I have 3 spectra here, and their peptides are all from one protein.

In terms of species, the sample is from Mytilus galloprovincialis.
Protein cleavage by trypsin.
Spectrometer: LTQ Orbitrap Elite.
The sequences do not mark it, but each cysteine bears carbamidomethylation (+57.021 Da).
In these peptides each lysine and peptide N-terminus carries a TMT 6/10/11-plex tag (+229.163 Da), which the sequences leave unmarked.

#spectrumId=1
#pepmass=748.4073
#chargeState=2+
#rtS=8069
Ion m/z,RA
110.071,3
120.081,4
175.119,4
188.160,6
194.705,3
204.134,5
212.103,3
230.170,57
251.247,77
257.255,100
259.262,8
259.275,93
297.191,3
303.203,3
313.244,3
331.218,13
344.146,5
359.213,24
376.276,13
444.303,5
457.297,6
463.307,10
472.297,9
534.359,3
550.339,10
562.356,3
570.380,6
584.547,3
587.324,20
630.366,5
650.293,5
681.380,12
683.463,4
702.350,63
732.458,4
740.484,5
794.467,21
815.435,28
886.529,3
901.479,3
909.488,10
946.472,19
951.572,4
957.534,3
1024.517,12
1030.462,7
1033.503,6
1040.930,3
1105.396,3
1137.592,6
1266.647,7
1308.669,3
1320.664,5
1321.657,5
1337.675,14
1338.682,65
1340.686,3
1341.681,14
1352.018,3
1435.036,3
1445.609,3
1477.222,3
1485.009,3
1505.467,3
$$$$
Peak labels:
y1	376.276
y2	463.307
y3	550.339
y4	681.380
y5	794.467
y6	909.488
y7	1024.517
y8	1137.592
b1	359.213
b2	472.297
b3	587.324
b4	702.350
b5	815.435
b6	946.472
b7	1033.503
a1	331.218
a2	444.303
int LDD	344.146
intact tag	230.170
Rank 1: ELDDLMSSK
P(correct): 99%

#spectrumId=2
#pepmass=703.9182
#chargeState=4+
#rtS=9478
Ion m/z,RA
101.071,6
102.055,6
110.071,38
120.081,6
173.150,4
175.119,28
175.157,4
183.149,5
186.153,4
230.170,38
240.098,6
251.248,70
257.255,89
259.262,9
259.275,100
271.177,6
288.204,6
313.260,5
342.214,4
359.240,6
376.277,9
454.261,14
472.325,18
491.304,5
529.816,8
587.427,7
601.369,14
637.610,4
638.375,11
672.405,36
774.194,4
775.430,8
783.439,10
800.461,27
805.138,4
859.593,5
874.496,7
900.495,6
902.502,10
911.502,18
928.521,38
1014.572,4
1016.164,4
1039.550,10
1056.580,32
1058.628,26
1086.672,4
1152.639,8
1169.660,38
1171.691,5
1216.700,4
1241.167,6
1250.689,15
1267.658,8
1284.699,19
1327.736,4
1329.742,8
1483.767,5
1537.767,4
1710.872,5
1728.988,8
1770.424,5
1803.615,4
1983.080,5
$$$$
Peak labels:
y1	175.119
y2	288.204
y3	359.240
y4	472.325
y5	601.369
y6	672.405
y7	800.461
y8	928.521
y9	1056.580
y10	1169.660
y11	1284.699
b1	587.427
b5	1058.628
b5++	529.816
y2-NH3	271.177
y3-NH3	342.214
y7-NH3	783.439
y8-NH3	911.502
y9-NH3	1039.550
y10-NH3	1152.639
y11-NH3	1267.658
imm. Q	101.071
imm. E	102.055
intact tag	230.170
Rank 1: KLENDIKDLQQQAELAIR
P(correct): 99%

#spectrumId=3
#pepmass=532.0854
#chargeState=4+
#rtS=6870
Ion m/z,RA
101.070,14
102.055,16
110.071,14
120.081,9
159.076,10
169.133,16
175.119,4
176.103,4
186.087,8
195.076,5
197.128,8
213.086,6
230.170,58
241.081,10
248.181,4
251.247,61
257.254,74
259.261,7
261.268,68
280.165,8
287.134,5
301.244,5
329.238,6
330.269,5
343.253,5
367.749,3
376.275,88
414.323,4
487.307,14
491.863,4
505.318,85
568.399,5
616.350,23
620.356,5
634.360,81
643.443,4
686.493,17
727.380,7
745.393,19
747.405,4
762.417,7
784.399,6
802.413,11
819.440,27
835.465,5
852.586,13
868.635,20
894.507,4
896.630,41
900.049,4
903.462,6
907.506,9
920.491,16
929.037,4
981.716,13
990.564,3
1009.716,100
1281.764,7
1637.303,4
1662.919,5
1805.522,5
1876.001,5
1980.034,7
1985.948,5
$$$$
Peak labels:
y1	376.275
y2	505.318
y3	634.360
y4	762.417
y5	819.440
y6	920.491
b1	329.238
b2	686.493
b4	896.630
b5	1009.716
y2-H2O	487.307
y3-H2O	616.350
y4-NH3	745.393
y5-NH3	802.413
y6-NH3	903.462
a1	301.244
a4	868.635
a5	981.716
int TG	159.076
int PV-CO	169.133
int GQ	186.087
int PV	197.128
int TGQ	287.134
int KPL	568.399
imm. Q	101.070
imm. E	102.055
intact tag	230.170
Rank 1: VKPLLPVTGQEEK
P(correct): 99%

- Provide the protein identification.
  Myosin heavy chain (MGAL_10B062845, A0A8B6EPW8).

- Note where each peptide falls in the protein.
  VKPLLPVTGQEEK (366-378), ELDDLMSSK (1037-1045), KLENDIKDLQQQAELAIR (1146-1163).

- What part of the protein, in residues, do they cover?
  40/1489 residues (3%).